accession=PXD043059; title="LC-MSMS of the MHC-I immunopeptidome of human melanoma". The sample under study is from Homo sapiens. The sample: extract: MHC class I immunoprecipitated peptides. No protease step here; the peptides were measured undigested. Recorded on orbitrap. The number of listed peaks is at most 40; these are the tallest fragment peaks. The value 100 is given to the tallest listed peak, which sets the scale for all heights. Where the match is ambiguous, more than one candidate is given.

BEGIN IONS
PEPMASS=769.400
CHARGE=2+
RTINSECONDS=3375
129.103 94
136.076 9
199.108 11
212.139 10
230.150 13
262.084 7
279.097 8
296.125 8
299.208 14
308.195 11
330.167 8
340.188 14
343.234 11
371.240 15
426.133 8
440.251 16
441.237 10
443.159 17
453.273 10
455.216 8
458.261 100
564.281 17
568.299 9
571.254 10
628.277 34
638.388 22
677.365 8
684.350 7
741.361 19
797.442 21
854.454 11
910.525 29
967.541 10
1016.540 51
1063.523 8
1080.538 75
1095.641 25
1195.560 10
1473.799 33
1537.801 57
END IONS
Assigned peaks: 296.13 [y2 +NY], 443.16 [y3 +M[+15.9949]], 571.25 [y4 +K], 628.28 [y5 +G], 741.36 [y6 +L], 1080.54 [y9 +PEL], 1195.56 [y10 +D], 230.15 [b2 +KT], 343.23 [b3 +I], 458.26 [b4 +D], 684.35 [b6 +PE], 797.44 [b7 +L], 910.53 [b8 +L], 967.54 [b9 +G], 1095.64 [b10 +K], 279.10 [y2-NH3], 426.13 [y3-NH3], 564.28 [y5-CH4SO], 677.37 [y6-CH4SO], 1016.54 [y9-CH4SO], 1063.52 [y9-NH3], 212.14 [b2-H2O], 440.25 [b4-H2O], 441.24 [b4-NH3], 1537.80 [precursor], 262.08 [int. M[+15.9949]N], 299.21 [int. LGK], 330.17 [int. TID], 340.19 [int. PEL], 453.27 [int. PELL], 455.22 [int. IDPE], 638.39 [int. PELLGK], 136.08 [imm. Y]
Proposed sequence: KTIDPELLGKM[+15.9949]NY (prob. 0.99)
Modifications: oxidation on M11
Formula: C68H112N16O22S
Monoisotopic mass: 1536.7858 Da
Share of listed intensity explained: 79%
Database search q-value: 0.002
Source protein: N-acetylglucosamine-6-sulfatase (GNS, P15586)
Location: 493-505
Neutral mass: 1536.785 Da
Order not fixed by the main ion series: K1-T2, P5-E6, N12-Y13